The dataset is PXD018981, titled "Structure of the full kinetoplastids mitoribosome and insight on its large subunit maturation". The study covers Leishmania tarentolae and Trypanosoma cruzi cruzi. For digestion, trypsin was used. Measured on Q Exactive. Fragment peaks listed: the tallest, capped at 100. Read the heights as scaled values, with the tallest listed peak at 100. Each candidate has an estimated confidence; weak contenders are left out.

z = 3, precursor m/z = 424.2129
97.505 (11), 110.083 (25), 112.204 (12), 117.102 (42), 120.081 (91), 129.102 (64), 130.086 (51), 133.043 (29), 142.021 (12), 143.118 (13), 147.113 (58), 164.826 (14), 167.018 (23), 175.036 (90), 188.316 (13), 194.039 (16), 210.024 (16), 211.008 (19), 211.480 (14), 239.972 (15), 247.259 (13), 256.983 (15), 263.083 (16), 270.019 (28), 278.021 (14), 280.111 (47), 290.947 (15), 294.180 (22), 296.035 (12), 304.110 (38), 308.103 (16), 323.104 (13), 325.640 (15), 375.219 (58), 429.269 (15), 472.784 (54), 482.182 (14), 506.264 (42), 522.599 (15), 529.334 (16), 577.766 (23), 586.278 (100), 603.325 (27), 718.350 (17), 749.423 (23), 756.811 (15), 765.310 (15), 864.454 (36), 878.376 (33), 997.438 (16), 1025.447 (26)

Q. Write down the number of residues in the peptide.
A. 10 amino acid residues.

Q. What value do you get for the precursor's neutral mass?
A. 1269.617 Da, found by subtracting 1.00728 from the m/z and multiplying the difference by 3.

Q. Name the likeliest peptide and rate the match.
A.
1. VC[Carbamidomethyl]FDERGLFK (very strong)

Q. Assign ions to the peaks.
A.
- 120.08: immonium F
- 129.10: y(1)-H2O
- 130.09: y(1)-NH3
- 133.04: immonium C(cam)
- 147.11: y(1)
- 294.18: y(2)
- 375.22: y(6)^2
- 506.26: y(8)^2
- 577.77: y(9)-NH3^2
- 586.28: y(9)^2
- 749.42: y(6)
- 864.45: y(7)

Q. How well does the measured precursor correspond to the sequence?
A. The calculated m/z is 424.2131, so the error is -0.6 ppm.

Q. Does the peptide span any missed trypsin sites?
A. 1 found, after R6.

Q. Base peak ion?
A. Peak m/z 586.278 -> y(9)^2: the last 9 residues (CFDERGLFK), charge 2+.

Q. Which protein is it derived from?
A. Uncharacterized protein (C3747_146g35, A0A2V2W7M5, Trypanosoma cruzi), residues 398 to 407 (not unique: other genes encoding it, 2).